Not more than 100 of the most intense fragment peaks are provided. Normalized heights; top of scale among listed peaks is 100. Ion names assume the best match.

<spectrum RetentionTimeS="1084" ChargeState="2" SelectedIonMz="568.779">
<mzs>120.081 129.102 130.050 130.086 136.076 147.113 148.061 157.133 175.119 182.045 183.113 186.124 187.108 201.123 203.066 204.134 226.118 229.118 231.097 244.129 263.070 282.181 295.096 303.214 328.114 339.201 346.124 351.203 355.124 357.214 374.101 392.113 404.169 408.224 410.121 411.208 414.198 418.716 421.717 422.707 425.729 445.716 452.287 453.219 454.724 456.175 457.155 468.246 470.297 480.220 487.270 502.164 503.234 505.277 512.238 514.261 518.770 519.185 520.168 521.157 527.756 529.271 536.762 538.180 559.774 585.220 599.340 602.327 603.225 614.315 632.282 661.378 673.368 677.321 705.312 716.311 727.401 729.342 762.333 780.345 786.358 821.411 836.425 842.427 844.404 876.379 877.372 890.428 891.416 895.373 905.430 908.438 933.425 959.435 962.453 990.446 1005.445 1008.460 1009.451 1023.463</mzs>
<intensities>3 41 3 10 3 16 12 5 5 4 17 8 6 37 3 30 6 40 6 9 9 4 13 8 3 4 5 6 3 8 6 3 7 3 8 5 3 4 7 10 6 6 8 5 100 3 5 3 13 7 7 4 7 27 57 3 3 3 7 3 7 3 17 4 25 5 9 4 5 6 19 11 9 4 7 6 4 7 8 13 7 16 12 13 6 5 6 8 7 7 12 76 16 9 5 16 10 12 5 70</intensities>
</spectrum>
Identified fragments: {"y1 +K": 147.113, "y2 +G": 204.134, "y3 +F": 351.203, "y4 +G": 408.224, "y5 +P": 505.277, "y6 +R": 661.378, "y7 +C(+57.02)": 821.411, "y7^2": 411.208, "y8 +S": 908.438, "y8^2": 454.724, "y9 +D": 1023.463, "y9^2": 512.238, "b2 +LD": 229.118, "b5 +SC(+57.02)R": 632.282, "b6 +P": 729.342, "b7 +G": 786.358, "b8 +F": 933.425, "b9 +G": 990.446, "y1-H2O": 129.102, "y1-NH3": 130.086, "y2-H2O": 186.124, "y2-NH3": 187.108, "y8-H2O": 890.428, "y8-NH3": 891.416, "y8-H2O^2": 445.716, "y9-H2O^2": 503.234, "a2": 201.123, "a8": 905.430, "a9": 962.453, "precursor-H2O^2": 559.774, "internal DS": 203.066, "internal SC(+57.02)R": 404.169, "imm F": 120.081}
Peptide call: LDSC(+57.02)RPGFGK - 0.99
PTMs: carbamidomethylation on C4
Molecular formula: C48H77N15O15S
Share of listed intensity explained: 61%
Cleavages seen: 9 of 9
Precursor neutral mass: 1135.543 Da
Order not shown by the fragments: none

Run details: Conditions of this sample: run type: standard. Fragmentation | HCD. Source: synthetic peptides.